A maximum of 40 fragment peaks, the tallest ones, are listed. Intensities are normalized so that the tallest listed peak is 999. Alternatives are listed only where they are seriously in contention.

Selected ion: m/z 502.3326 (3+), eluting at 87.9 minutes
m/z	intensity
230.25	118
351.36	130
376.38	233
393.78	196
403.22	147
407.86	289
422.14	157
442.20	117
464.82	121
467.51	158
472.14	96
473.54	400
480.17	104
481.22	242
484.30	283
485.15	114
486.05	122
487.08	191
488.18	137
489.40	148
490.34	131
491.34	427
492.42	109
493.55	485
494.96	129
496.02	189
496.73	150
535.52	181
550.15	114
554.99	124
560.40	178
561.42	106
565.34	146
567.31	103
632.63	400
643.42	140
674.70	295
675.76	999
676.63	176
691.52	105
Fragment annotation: 473.54 b4++ | 407.86 b3++ | 376.38 y1 | 560.40 y3 | 489.40 y2 | 565.34 b6++ | 351.36 b2++ | 691.52 y4
Best hit: [+229.1629]-K[+229.1629]NLMALK[+229.1629] (confidence 0.95)
Modified residues: a TMT 6/10/11-plex tag on the N-terminus, a TMT 6/10/11-plex tag on K1 and a TMT 6/10/11-plex tag on K7 | Chemical formula: C60[13C]12H128N13[15N]3O15S | Calculated monoisotopic mass: 1503.9779 Da | Share of listed intensity explained: 20% | Bonds covered: 5 of 6 | From protein: Palmitoyl-protein thioesterase 1 (Ppt1, O88531) | Taxon: Mus musculus | Measured neutral mass: 1503.976 Da

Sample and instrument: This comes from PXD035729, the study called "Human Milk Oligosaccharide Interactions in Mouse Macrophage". The origin of the sample is Mus musculus. The sample: strain: RAW 264.7; material: macrophage cells; extract: streptavidin enrichment of probe-crosslinked proteins. The protease used was trypsin. Fragmentation: CID. Expect fragment mass errors of up to 0.5 m/z.